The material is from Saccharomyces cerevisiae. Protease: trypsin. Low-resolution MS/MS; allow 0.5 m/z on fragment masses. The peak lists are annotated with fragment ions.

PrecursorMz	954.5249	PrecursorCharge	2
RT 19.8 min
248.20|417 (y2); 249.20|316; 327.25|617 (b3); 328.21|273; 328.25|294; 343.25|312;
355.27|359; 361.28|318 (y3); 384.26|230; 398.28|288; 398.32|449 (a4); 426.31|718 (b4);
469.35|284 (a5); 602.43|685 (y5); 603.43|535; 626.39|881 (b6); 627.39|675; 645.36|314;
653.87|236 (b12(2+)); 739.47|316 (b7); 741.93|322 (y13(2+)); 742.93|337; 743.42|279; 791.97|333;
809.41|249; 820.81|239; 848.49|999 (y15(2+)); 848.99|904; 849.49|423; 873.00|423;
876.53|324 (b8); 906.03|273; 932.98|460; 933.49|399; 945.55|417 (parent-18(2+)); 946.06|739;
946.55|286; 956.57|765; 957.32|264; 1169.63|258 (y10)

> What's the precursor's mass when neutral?
It is 1907.035 Da, since (m/z − 1.00728) × 2 gives that value.

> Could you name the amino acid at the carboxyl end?
Residue: lysine (K).

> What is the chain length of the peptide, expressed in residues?
17 amino acid residues.

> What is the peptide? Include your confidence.
VLNVAEIHDDSILQLTK (99%)